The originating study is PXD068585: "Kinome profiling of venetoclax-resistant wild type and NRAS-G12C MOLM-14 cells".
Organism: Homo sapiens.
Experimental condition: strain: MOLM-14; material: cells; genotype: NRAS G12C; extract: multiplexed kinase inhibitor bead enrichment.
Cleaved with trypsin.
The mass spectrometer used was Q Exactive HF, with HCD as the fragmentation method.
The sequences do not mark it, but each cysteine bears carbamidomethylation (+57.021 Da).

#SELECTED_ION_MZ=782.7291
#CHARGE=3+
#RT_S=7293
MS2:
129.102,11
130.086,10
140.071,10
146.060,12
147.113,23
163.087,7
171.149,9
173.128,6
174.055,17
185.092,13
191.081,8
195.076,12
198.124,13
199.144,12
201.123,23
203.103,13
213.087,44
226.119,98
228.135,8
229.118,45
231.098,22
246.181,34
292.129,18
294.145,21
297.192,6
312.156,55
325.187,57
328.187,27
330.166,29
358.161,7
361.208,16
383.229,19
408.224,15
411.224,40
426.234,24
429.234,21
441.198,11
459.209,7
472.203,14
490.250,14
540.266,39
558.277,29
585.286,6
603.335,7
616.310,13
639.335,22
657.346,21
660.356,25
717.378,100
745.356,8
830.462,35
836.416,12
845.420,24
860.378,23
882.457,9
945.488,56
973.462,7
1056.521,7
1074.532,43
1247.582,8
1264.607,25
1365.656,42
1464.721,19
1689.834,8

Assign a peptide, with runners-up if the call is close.
ETVVEVPQVTW(+3.99)EDIGGLEDVK
Certainty: 0.90

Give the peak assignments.
y1-H2O 129.10
y1-NH3 130.09
y1 147.11
VV-CO internal 171.15
TV-CO internal 173.13
PQ-CO internal 198.12
VV internal 199.14
TV internal 201.12
a2 203.10
b2-H2O 213.09
PQ internal 226.12
QV internal 228.14
VE internal 229.12
b2 231.10
y2 246.18
TW(+3.99) internal 292.13
b3-H2O 312.16
VPQ internal 325.19
VVE internal 328.19
b3 330.17
EDI internal 358.16
y3 361.21
b4-H2O 411.22
PQVT internal 426.23
b4 429.23
y4 490.25
b5-H2O 540.27
b5 558.28
y5 603.34
PQVTW(+3.99) internal 616.31
b6-H2O 639.34
b6 657.35
y6 660.36
y7 717.38
PQVTW(+3.99)E internal 745.36
y8 830.46
y15-H2O++ 836.42
y15++ 845.42
b8 882.46
y9 945.49
y10-H2O 1056.52
y10 1074.53
y11-NH3 1247.58
y11 1264.61
y12 1365.66
y13 1464.72
y15 1689.83

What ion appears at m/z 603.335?
It is y5 at m/z 603.335: the last 5 residues (LEDVK), charge 1+.

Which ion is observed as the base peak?
Ion: y7. m/z: 717.378. Corresponds to the last 7 residues (GGLEDVK), charge 1+.